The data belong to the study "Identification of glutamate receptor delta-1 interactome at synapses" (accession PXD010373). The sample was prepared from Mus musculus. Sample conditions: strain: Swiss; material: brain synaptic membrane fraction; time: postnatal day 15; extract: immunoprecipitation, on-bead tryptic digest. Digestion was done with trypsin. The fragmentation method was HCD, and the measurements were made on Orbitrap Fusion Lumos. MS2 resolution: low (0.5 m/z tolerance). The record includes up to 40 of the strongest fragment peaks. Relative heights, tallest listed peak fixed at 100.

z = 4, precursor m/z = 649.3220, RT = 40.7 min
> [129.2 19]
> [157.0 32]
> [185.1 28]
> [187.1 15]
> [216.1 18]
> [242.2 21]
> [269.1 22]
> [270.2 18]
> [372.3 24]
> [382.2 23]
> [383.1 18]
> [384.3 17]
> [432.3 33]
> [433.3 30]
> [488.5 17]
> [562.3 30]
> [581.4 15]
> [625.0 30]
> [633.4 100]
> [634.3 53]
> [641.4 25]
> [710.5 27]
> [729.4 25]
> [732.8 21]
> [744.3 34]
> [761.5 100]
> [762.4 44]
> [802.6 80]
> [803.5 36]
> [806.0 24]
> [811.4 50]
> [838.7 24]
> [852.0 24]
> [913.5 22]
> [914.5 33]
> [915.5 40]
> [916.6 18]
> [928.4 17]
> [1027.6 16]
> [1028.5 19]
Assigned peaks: 129.2 = y1-H2O; 157.0 = a2; 185.1 = b2; 372.3 = a4; 382.2 = b4-H2O; 433.3 = y4; 562.3 = y5; 633.4 = y6; 634.3 = y6+i; 761.5 = y7; 762.4 = y7+i; 802.6 = b17-H2O(2+); 811.4 = b17(2+) or b9-H2O; 852.0 = b18-H2O(2+)
Peptide: ALSQAGEATAGHPEEATVIQAESQAK 0.90
Modified residues: none | Chemical formula: C108H176N32O42 | Theoretical neutral mass: 2593.2620 Da | Bond coverage: 5 of 25 | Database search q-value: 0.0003 | Source protein: A-kinase anchor protein 5 (Akap5, D3YVF0) | Protein's organism: Mus musculus | Residues whose order the peaks leave open: A1-L2, S3-I19, S23-K26